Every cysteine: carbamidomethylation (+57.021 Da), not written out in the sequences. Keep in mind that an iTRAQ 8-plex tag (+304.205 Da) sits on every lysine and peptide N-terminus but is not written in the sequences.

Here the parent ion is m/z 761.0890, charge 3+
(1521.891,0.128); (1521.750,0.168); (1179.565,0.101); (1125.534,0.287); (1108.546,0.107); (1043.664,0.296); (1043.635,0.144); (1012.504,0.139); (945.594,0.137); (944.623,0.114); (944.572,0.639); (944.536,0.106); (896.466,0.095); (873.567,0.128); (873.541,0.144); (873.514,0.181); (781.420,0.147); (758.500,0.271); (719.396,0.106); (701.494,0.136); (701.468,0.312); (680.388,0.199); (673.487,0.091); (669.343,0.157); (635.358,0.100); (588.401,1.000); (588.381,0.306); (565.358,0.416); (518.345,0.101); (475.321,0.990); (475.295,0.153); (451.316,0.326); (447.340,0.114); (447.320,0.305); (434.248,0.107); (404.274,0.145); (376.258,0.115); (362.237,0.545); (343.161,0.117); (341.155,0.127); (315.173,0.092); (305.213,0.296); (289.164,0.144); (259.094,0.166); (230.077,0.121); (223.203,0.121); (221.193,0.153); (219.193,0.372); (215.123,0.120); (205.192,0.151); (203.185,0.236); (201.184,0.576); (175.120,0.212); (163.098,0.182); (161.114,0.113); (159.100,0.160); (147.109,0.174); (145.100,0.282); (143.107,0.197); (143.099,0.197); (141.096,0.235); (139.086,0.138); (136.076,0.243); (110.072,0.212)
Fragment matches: 451.316 is y(1); 565.358 is y(2); 680.388 is y(3); 781.420 is y(4); 896.466 is y(5); 1125.534 is y(7); 669.343 is y(9)²⁺; 362.237 is b(1); 475.321 is b(2); 588.401 is b(3); 701.494 is b(4); 758.500 is b(5); 873.541 is b(6); 944.572 is b(7); 1043.635 is b(8); 447.320 is a(2); 673.487 is a(4); 230.077 is int. ND; 343.161 is int. IND; 305.213 is intact tag
Possible identities:
1) GILIGN(deam)AVINDDTDNK - 99%
Modifications: deamidation on N6
Calculated monoisotopic mass: 2280.2423 Da
Intensity explained: 45%
Bond coverage: 14 of 15
Measured neutral mass: 2280.245 Da
Order not shown by the fragments: N10-D11

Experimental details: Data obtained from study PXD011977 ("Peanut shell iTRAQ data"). organism=Arachis hypogaea. Sample conditions: run type: fraction series; material: shell; extract: high-pH reversed-phase peptide fraction; itraq channels: mixed treatment conditions. Proteins were digested with trypsin. Run on TripleTOF 5600.